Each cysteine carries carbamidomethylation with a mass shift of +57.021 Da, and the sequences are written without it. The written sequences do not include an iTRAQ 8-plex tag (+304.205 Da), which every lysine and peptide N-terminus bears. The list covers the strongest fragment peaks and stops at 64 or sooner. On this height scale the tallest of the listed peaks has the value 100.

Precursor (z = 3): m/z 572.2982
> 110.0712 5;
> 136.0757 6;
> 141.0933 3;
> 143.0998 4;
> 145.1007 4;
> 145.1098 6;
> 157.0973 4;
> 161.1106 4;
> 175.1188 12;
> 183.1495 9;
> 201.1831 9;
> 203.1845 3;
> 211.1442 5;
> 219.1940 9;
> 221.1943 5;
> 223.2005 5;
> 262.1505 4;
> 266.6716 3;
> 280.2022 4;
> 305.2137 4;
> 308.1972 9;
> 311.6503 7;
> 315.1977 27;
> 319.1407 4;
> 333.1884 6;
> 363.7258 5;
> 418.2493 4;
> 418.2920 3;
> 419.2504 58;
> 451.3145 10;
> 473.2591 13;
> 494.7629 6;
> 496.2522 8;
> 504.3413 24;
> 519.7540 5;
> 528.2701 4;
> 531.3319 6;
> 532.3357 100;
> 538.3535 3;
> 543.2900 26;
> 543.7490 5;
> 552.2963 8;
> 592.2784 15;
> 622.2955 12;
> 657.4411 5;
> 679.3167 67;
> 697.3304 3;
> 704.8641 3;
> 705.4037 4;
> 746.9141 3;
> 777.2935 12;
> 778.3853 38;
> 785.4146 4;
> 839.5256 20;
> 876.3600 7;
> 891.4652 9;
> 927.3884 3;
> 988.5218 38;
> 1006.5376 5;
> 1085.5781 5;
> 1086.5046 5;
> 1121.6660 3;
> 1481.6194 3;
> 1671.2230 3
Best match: NIPPLVGGS(ph)YASR
How sure: 0.99
Modifications: phosphorylation on S9
Elemental formula: C66[13C]7H120N20[15N]O24P
Calculated mass: 1713.8758 Da
Precursor error: -1.8 ppm
Explained intensity: 73%
Cleavages seen: 9 of 12
Observed mass: 1713.873 Da
Peak identities: 136.0757 Imm-Y | 157.0973 int(VG) | 175.1188 y1+ | 183.1495 int(IP-CO) | 211.1442 int(IP) | 262.1505 y2+ | 305.2137 tag ion | 308.1972 int(IPP) | 311.6503 y6-H3PO4++ | 333.1884 y3+ | 419.2504 b1+ | 494.7629 y10-H3PO4++ | 496.2522 y4+ | 504.3413 a2+ | 532.3357 b2+ | 543.2900 y11-H3PO4++ | 543.7490 y10++ | 592.2784 y11++ | 622.2955 y6-H3PO4+ | 679.3167 y7-H3PO4+ | 777.2935 y7+ | 778.3853 y8-H3PO4+ | 839.5256 b5+ | 876.3600 y8+ | 891.4652 y9-H3PO4+ | 988.5218 y10-H3PO4+ | 1085.5781 y11-H3PO4+ | 1086.5046 y10+ | 1121.6660 b9-H3PO4+

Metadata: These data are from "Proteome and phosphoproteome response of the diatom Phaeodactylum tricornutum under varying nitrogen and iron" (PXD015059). The sample comes from Phaeodactylum tricornutum. Sample conditions: material: cells; fraction: fraction 2. Note that the instrument was LTQ Orbitrap Velos.